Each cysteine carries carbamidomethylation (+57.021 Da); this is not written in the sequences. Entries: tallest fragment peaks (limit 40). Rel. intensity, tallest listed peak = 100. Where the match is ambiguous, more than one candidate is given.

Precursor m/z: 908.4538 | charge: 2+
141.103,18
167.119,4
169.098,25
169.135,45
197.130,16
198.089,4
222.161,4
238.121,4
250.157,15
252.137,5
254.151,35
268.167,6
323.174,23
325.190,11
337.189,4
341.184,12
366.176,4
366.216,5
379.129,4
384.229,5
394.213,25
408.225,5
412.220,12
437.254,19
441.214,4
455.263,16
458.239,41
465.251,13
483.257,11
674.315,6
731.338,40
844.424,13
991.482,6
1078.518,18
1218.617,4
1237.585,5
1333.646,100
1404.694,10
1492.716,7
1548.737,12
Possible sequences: {"APVGSAPGTSFLGSEPARD": "almost certain, 99%"}
Calculated monoisotopic mass: 1814.8799 Da
Measured neutral mass: 1814.893 Da
What each peak is: y4 (458.239), y6 (674.315), y7 (731.338), y8 (844.424), y9 (991.482), y10 (1078.518), y13 (1333.646), y14 (1404.694), y16 (1548.737), b2 (169.098), b3 (268.167), b4 (325.190), b5 (412.220), b6 (483.257), y4-NH3 (441.214), b3-H2O (250.157), b5-H2O (394.213), b6-H2O (465.251), a2 (141.103), a5 (384.229), a6 (455.263), internal PV-CO (169.135), internal PV (197.130), internal PVG (254.151), internal PVGS (341.184)

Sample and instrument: organism=Homo sapiens. Fragment ions were generated by HCD.